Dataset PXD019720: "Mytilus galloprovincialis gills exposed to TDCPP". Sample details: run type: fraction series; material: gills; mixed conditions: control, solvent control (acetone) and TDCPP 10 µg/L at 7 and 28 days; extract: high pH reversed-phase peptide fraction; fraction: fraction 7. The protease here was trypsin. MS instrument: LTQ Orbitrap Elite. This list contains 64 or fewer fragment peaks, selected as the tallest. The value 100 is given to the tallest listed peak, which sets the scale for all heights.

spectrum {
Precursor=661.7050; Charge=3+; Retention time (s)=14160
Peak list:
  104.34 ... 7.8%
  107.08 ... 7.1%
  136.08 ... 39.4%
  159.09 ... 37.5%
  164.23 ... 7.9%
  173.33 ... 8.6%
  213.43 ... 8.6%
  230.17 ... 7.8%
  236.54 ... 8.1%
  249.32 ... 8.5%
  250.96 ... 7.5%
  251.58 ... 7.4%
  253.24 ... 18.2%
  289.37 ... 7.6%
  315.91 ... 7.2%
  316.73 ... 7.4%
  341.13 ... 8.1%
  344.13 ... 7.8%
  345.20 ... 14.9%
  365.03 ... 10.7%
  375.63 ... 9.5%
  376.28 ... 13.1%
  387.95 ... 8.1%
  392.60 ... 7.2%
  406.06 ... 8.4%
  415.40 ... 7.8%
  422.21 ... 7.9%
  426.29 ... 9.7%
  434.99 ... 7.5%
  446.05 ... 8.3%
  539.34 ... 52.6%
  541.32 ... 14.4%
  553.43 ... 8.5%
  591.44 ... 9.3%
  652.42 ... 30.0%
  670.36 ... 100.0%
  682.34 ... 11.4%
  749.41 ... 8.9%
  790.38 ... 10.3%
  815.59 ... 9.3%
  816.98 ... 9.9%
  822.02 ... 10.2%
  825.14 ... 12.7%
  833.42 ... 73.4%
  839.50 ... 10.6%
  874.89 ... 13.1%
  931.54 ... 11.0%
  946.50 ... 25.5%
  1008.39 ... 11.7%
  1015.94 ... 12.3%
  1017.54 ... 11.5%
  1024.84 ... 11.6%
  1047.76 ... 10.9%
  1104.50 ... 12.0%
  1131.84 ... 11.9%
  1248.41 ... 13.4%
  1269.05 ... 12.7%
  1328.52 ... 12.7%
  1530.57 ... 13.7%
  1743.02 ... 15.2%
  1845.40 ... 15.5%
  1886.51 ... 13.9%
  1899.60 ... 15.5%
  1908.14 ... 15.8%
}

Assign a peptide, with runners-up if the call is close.
(tmt)-DPVEYIAQWLYK(tmt)
Match probability: 99%

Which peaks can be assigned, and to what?
136.08 [immonium Y], 159.09 [immonium W], 230.17 [intact tag], 345.20 [b1], 376.28 [y1], 539.34 [y2], 541.32 [b3], 652.42 [y3], 670.36 [b4], 833.42 [b5], 946.50 [b6], 1017.54 [b7]